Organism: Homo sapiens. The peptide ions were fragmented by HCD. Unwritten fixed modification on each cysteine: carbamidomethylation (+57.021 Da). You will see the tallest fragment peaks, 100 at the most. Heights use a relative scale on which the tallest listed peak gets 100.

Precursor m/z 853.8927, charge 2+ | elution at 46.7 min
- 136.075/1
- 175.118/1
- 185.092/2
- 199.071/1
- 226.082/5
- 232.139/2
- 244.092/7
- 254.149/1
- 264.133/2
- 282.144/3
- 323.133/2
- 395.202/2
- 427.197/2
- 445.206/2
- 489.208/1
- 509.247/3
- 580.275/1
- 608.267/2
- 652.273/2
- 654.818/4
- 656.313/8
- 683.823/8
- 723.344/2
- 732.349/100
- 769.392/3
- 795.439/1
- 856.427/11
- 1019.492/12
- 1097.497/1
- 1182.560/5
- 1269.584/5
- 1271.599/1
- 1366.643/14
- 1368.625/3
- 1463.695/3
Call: ENPPSYYSIFNYGR
Match confidence: 99%
Next best: none close
Mods: none
Calculated mass: 1705.7736 Da
Precursor mass error: -1.6 ppm
Bonds covered: 12 of 13
Source protein: Transmembrane protein 171 (TMEM171, Q8WVE6)
Protein positions: 249-262
Organism: Homo sapiens
Observed mass: 1705.771 Da
Fragment ions: 136.075 = imm Y | 175.118 = y1 | 185.092 = int(PS) | 226.082 = b2-H2O | 232.139 = y2 | 244.092 = b2 | 264.133 = int(PPS-H2O) | 282.144 = int(PPS) | 323.133 = b3-H2O | 395.202 = y3 | 445.206 = int(PPSY) | 509.247 = y4 | 608.267 = int(PPSYY) | 656.313 = y5 | 683.823 = y11(2+) | 723.344 = y12-H2O(2+) | 732.349 = y12(2+) | 769.392 = y6 | 856.427 = y7 | 1019.492 = y8 | 1182.560 = y9 | 1269.584 = y10 | 1366.643 = y11 | 1463.695 = y12